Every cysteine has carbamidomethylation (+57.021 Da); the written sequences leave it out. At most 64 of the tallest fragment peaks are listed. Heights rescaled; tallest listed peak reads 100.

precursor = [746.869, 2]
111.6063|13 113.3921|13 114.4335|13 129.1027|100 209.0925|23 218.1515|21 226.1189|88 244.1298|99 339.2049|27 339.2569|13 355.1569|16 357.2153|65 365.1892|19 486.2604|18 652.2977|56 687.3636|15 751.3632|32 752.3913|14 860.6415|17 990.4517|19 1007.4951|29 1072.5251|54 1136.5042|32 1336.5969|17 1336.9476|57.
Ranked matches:
#1 DKIEQQVSEAM(+15.99)AK, probability 99%
Chemical formula: C61H105N17O24S | Calculated monoisotopic mass: 1491.7239 Da | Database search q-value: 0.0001 | Residues whose order the peaks leave open: D1-K2, S8-A10, A12-K13
Assignments:
- y1-H2O, 129.1027
- y2, 218.1515
- b2-H2O, 226.1189
- b2, 244.1298
- b3-H2O, 339.2049
- b3, 357.2153
- y3, 365.1892
- b4, 486.2604
- y6, 652.2977
- y7, 751.3632
- y9-NH3, 990.4517
- y9, 1007.4951
- y10, 1136.5042

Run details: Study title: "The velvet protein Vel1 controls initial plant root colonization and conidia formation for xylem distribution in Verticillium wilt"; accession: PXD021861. This sample is of Verticillium dahliae JR2 origin. The sample: strain: JR2; material: mycelium; medium: potato dextrose medium; time: 72 h growth; extract: GFP-Trap affinity pull-down. Proteolysis was carried out with trypsin. What were the spectra measured on? Q Exactive HF. Note that fragments of known charge are reported as if singly charged.